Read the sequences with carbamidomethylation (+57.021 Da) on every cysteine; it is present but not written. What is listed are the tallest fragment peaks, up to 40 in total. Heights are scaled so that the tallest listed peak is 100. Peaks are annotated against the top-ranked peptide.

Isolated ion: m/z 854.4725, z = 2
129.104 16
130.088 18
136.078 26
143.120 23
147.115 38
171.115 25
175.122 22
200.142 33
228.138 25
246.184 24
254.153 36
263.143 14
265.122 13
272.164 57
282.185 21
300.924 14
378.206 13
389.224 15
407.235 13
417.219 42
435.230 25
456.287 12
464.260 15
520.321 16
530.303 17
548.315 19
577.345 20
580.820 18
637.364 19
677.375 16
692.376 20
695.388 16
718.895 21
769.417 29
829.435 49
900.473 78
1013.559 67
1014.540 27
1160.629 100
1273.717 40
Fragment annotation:
147.115 y(1) +K
246.184 y(2) +V
464.260 y(4) +SM
577.345 y(5) +L
692.376 y(6) +D
829.435 y(7) +H
900.473 y(8) +A
1013.559 y(9) +I
1160.629 y(10) +F
580.820 y(10)²⁺
1273.717 y(11) +L
637.364 y(11)²⁺
718.895 y(12)²⁺ +Y
769.417 y(13)²⁺ +T
171.115 b(2) +GL
272.164 b(3) +T
435.230 b(4) +Y
548.315 b(5) +L
695.388 b(6) +F
129.104 y(1)-H2O
130.088 y(1)-NH3
254.153 b(3)-H2O
417.219 b(4)-H2O
530.303 b(5)-H2O
677.375 b(6)-H2O
143.120 a(2)
407.235 a(4)
520.321 a(5)
265.122 TY internal
378.206 LTY internal
136.078 Y immonium
Candidate peptides:
#1 GLTYLFIAHDLSMVK (99%)
Molecular formula: C80H126N18O21S
Precursor mass error: +14.0 ppm
Share of listed intensity explained: 83%

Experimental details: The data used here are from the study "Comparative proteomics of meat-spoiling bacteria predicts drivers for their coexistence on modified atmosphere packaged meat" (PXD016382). Sample details: material: bacterial cells; medium: meat simulation medium; time: exponential growth phase. The enzyme used for digestion was trypsin. Acquisition: HCD on Q Exactive HF-X.